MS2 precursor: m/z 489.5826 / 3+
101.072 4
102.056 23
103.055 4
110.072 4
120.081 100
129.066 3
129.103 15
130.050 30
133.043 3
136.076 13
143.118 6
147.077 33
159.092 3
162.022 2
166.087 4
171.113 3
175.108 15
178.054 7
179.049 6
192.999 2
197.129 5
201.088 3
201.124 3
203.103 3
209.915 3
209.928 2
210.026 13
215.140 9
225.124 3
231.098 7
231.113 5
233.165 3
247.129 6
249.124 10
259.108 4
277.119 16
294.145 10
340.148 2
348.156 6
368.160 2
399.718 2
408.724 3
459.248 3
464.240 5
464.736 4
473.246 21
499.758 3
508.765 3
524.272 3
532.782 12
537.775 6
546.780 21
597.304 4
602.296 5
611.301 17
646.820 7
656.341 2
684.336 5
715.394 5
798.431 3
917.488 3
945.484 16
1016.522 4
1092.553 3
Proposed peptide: KERMGLTEFEAVG, 99%
Theoretical neutral mass: 1465.7235 Da
Precursor error: +1.7 ppm
Share of listed intensity explained: 59%
Backbone bonds with an ion: 6 of 12
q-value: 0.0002
Peak labels:
Imm-F: 120.081
Imm-E: 102.056
b9++: 546.780
b8++: 473.246
b10++: 611.301
b8: 945.484
int EF: 277.119
y2: 175.108
int EF-CO: 249.124
int LT: 215.140
int TE: 231.098
b11++: 646.820
b9-H2O++: 537.775
int FEA: 348.156
int GL-CO: 143.118
b8-H2O++: 464.240
int LT-H2O: 197.129
b6: 715.394
b8-NH3++: 464.736
int EF-H2O: 259.108
int GL: 171.113
int TE-CO: 203.103
b7-H2O: 798.431
int EA: 201.088
b9: 1092.553
b7++: 408.724
a8: 917.488
b7-H2O++: 399.718

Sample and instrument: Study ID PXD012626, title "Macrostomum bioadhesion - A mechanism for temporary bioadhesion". Species sampled: Macrostomum lignano. enzyme=Lys-N. The measurements used Q Exactive as the mass spectrometer and HCD for fragmentation.